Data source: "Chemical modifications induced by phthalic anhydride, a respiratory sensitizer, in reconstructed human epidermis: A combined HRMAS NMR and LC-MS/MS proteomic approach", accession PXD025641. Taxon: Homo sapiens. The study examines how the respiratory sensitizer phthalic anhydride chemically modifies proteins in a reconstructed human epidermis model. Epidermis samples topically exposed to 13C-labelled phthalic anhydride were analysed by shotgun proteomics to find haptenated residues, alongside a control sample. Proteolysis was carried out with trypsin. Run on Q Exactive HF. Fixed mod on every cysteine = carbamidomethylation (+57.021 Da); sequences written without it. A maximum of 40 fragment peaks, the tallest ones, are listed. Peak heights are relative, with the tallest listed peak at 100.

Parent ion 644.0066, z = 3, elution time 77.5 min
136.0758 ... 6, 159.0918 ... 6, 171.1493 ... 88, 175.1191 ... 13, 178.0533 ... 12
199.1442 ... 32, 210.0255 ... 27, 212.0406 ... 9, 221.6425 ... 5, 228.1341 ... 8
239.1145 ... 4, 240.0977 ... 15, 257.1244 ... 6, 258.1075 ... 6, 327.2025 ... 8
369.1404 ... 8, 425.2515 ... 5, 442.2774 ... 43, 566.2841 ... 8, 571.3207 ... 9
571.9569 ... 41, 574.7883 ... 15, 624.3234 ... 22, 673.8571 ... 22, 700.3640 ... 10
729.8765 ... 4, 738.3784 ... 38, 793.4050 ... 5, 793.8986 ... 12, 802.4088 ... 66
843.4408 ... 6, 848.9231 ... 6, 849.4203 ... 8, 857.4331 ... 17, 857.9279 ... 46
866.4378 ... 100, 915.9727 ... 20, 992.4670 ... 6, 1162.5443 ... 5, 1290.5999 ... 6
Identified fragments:
| m/z | ion |
|---|---|
| 175.1191 | y1 +R |
| 442.2774 | y4 +PGL |
| 221.6425 | y4^2+ |
| 571.3207 | y5 +E |
| 700.3640 | y6 +E |
| 992.4670 | y8 +YE |
| 574.7883 | y9^2+ +R |
| 624.3234 | y10^2+ +V |
| 673.8571 | y11^2+ +V |
| 738.3784 | y12^2+ +E |
| 802.4088 | y13^2+ +Q |
| 866.4378 | y14^2+ +Q |
| 915.9727 | y15^2+ +V |
| 199.1442 | b2 +VV |
| 327.2025 | b3 +Q |
| 793.4050 | b13^2+ |
| 425.2515 | y4-NH3 |
| 793.8986 | y13-NH3^2+ |
| 857.4331 | y14-H2O^2+ |
| 857.9279 | y14-NH3^2+ |
| 171.1493 | a2 |
| 228.1341 | internal-VQ |
| 240.0977 | internal-QE-H2O |
| 257.1244 | internal-QQ |
| 258.1075 | internal-QE |
| 136.0758 | imm. Y |
Putative peptide: VVQQEVVRYEEEPGLR - 99%
Formula: C84H136N24O28; Monoisotopic mass: 1928.9956 Da; Mass error: +1.2 ppm; Bond coverage: 13 of 15; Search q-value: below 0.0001; Source protein: Periplakin (PPL, O60437); Position in protein: 1350-1365; Order not fixed by the main ion series: Y9-E10, G14-L15